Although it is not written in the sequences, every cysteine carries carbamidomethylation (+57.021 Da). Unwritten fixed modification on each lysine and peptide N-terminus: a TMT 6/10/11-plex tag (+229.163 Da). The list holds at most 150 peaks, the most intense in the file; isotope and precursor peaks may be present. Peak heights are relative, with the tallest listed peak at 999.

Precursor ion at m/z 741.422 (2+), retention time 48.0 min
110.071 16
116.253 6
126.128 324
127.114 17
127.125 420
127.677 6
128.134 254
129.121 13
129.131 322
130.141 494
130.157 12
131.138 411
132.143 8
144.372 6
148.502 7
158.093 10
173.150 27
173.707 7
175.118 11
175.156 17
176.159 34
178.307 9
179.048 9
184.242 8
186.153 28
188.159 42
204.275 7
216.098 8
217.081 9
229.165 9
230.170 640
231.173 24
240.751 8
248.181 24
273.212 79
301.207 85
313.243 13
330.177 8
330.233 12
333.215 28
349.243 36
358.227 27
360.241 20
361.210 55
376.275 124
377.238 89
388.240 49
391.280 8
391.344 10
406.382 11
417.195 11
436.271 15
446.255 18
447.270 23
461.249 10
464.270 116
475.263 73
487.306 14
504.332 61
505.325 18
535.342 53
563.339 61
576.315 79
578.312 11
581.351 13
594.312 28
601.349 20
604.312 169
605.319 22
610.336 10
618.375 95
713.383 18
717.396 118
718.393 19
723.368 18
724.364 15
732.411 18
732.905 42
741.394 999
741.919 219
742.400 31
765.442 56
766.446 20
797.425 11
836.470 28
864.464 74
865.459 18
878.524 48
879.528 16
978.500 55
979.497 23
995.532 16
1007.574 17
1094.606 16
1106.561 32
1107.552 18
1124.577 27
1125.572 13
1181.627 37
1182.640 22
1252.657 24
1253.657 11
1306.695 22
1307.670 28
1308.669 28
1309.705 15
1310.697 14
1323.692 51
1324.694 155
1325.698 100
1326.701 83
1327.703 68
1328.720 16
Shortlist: {"ASSELFNQK": "very high, 99%"}
Formula: C60[13C]8H110N14[15N]2O20 | Calculated monoisotopic mass: 1480.8291 Da | Protein: Hydroxymethylglutaryl-CoA synthase, cytoplasmic (Hmgcs1, Q8JZK9) | Position in protein: 322-330 | Organism: Mus musculus | Neutral mass: 1480.829 Da
Explained peaks: 126.128 (reporter ion), 127.125 (reporter ion), 128.134 (reporter ion), 129.131 (reporter ion), 130.141 (reporter ion), 131.138 (reporter ion), 132.143 (reporter ion 13C), 230.170 (whole tag), 231.173 (whole tag 13C), 273.212 (a1), 301.207 (b1), 360.241 (a2), 376.275 (y1), 388.240 (b2), 417.195 (SSEL internal), 447.270 (a3), 475.263 (b3), 487.306 (y2-NH3), 504.332 (y2), 576.315 (a4), 601.349 (y3-NH3), 604.312 (b4), 605.319 (b4 13C), 618.375 (y3), 717.396 (b5), 718.393 (b5 13C), 732.411 (precursor-H2O^2+), 732.905 (precursor-NH3^2+), 765.442 (y4), 766.446 (y4 13C), 836.470 (a6), 864.464 (b6), 878.524 (y5), 879.528 (y5 13C), 978.500 (b7), 979.497 (b7 13C), 1007.574 (y6), 1094.606 (y7), 1106.561 (b8), 1181.627 (y8), 1182.640 (y8 13C)

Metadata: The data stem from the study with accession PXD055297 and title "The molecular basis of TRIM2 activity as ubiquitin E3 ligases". The study's record names Homo sapiens and Mus musculus. The sample: method: TMT isobaric labelling, high pH reversed-phase fractionation, nanoLC-MS/MS DDA; fraction: fraction 11. Protein cleavage by trypsin. MS2 fragmentation method: HCD.